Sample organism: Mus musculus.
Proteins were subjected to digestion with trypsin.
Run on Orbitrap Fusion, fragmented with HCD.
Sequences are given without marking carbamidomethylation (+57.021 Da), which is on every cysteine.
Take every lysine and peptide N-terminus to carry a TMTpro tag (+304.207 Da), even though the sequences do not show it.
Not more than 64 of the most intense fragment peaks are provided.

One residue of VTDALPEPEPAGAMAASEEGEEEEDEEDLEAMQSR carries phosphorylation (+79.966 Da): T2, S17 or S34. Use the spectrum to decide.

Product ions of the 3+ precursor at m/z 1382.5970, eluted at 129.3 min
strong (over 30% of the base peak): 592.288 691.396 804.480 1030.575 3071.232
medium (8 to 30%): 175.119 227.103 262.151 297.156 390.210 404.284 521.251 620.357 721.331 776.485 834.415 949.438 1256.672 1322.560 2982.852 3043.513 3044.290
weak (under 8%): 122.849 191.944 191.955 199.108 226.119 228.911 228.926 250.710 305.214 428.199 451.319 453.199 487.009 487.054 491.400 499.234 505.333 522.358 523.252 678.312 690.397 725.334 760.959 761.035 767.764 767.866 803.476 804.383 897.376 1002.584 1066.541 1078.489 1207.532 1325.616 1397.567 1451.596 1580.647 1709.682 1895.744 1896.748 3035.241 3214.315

A fit to b4 at 691.396, b5 at 804.480 and b7 at 1030.575 is obtained with S17 and not with T2. With the modification on S17 there is a fit to y4 at 521.251, y5 at 592.288 and y6 at 721.331; with it on S34 there is not. The peptide is VTDALPEPEPAGAMAAS[Phospho]EEGEEEEDEEDLEAMQSR; the site is S17.

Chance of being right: 99%
Peak annotations:
  175.119 y1
  199.108 internal PE-CO
  226.119 internal PAG
  227.103 internal PE
  262.151 y2
  297.156 internal PAGA
  305.214 tag ion
  390.210 y3
  404.284 b1
  428.199 internal PAGAM
  453.199 internal PEPE
  499.234 internal PAGAMA
  505.333 b2
  521.251 y4
  523.252 internal PEPAGA
  592.288 y5
  620.357 b3
  691.396 b4
  721.331 y6
  776.485 a5
  804.480 b5
  834.415 y7
  949.438 y8
  1002.584 a7
  1030.575 b7
  1078.489 y9
  1207.532 y10
  1256.672 b9
  1322.560 y11
  1451.596 y12
  1580.647 y13
  1709.682 y14
  1895.744 y16
  1896.748 y16 13C